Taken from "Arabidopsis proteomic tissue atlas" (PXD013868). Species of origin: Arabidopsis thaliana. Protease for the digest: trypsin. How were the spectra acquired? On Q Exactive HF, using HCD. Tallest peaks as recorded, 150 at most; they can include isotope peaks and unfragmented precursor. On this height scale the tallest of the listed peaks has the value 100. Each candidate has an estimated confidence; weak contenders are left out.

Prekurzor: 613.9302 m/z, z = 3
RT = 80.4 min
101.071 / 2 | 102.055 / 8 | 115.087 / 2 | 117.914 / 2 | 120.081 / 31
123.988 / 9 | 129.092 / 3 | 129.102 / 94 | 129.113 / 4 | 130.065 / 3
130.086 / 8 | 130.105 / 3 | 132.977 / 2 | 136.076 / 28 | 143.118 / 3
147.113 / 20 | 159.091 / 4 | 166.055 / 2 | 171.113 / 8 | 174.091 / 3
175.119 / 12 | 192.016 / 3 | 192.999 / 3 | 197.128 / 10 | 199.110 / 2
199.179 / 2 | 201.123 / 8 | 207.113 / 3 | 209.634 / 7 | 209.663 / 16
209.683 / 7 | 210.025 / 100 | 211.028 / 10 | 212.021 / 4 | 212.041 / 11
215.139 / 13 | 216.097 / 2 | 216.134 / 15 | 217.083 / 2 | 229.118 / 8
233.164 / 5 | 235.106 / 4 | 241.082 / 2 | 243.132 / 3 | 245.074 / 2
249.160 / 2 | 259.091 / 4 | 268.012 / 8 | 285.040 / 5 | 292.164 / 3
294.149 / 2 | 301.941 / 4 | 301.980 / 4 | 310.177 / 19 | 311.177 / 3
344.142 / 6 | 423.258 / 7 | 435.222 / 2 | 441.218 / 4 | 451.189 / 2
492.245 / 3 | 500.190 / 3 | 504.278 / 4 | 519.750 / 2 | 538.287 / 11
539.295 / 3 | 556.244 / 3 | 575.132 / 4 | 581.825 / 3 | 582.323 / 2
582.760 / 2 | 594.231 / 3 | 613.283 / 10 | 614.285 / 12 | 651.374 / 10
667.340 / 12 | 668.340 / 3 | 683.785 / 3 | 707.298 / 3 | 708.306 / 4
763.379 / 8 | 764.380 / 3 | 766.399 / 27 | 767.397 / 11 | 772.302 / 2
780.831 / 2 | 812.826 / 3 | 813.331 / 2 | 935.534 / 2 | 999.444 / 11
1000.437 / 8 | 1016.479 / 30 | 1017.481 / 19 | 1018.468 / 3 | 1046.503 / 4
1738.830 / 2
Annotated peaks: 147.113: y1, 294.149: y2, 441.218: y3, 556.244: y4, 582.760: y8++, 683.785: y10++, 812.826: y12++, 216.134: b2, 129.102: y1-H2O, 130.086: y1-NH3, 492.245: y4-CH4SO, 780.831: y12-CH4SO++, 199.110: b2-NH3, 102.055: immonium E, 120.081: immonium F, 159.091: immonium W, 813.331: y12++ isotope
Matches:
* SKEESDDKFW(+31.99)DFM(+15.99)K (confidence 40%)
Measured neutral mass: 1838.769 Da